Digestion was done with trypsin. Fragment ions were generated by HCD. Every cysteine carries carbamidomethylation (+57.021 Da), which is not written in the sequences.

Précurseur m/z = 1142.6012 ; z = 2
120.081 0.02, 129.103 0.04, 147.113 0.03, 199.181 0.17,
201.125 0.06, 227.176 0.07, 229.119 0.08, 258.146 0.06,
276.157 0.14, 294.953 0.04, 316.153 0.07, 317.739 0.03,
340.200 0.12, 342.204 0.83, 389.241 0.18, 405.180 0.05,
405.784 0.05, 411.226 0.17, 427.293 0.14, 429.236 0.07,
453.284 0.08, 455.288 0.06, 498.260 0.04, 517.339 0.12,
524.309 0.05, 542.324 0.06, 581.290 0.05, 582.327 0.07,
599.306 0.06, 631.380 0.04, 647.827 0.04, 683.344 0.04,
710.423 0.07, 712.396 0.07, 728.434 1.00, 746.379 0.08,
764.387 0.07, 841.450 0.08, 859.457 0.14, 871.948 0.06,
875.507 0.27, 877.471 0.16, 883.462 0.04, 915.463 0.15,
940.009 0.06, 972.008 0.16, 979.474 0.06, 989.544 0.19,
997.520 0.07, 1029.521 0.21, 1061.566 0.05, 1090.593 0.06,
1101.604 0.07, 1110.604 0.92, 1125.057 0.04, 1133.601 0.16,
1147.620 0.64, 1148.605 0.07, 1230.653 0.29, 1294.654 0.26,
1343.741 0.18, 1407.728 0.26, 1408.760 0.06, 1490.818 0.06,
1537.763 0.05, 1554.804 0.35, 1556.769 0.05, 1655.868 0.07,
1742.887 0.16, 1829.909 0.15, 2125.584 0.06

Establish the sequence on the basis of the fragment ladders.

The neutral mass calculated from the precursor m/z 1142.6012 and charge 2+ is 2283.188 Da.

y ions, from the C-terminus, starting at water plus a proton (19.018):
y1 147.113: +128.095 = K
y2 276.157: +129.044 = E
y3 389.241: +113.084 = L/I
y4 517.339: +128.098 = K
y5 631.380: +114.041 = N
y6 728.434: +97.054 = P
y7 875.507: +147.073 = F
y8 989.544: +114.037 = N
y9 1090.593: +101.049 = T
y10 1147.620: +57.027 = G
y11 1294.654: +147.034 = M(+15.99)
y12 1407.728: +113.074 = L/I
y13 1554.804: +147.076 = F
y14 1655.868: +101.064 = T
y15 1742.887: +87.019 = S
y16 1829.909: +87.022 = S
Delta (MH+ - last y): 454.29 = residues not identified by this step

b series (read from the N-terminus; start 1.007, a proton):
b2 227.176: +226.169 = a gap consistent with L/I + L/I
b3 342.204: +115.028 = D
b4 455.288: +113.084 = L/I
b5 542.324: +87.036 = S
b? 877.471: +335.147 = residues not identified by this step
b? 1556.769: +679.298 = residues not identified by this step

Together the steps give <gap 226.169>DLSSTFLM(+15.99)GTNFPNKLEK, with each open stretch written as its mass. L stands for leucine or isoleucine, which have the same mass.

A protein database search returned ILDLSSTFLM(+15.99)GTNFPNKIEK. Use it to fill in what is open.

The gap of 226.169 is IL, calculated 226.168.
Calculated mass 2283.182 Da; observed 2283.188 Da.

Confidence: 0.99
Fragment assignments:
- 120.08: F immonium
- 129.10: y1-H2O
- 147.11: y1
- 199.18: a2
- 201.13: internal-LS
- 227.18: b2
- 229.12: internal-LD
- 258.15: y2-H2O
- 276.16: y2
- 316.15: internal-DLS
- 340.20: internal-PNK
- 342.20: b3
- 389.24: y3
- 427.29: a4
- 429.24: internal-LDLS
- 453.28: internal-PNKI
- 455.29: b4
- 517.34: y4
- 524.31: b5-H2O
- 542.32: b5
- 582.33: internal-PNKIE
- 631.38: y5
- 647.83: y11²⁺
- 710.42: y6-H2O
- 712.40: b7-H2O
- 728.43: y6
- 859.46: b8-H2O
- 871.95: y15²⁺
- 875.51: y7
- 877.47: b8
- 883.46: y16-CH4SO²⁺
- 915.46: y16²⁺
- 940.01: y17-CH4SO²⁺
- 972.01: y17²⁺
- 989.54: y8
- 997.52: y18-CH4SO²⁺
- 1029.52: y18²⁺
- 1090.59: y9
- 1110.60: parent-CH4SO²⁺
- 1133.60: parent-H2O²⁺
- 1147.62: y10
- 1230.65: y11-CH4SO
- 1294.65: y11
- 1343.74: y12-CH4SO
- 1407.73: y12
- 1554.80: y13
- 1556.77: b14
- 1655.87: y14
- 1742.89: y15
- 1829.91: y16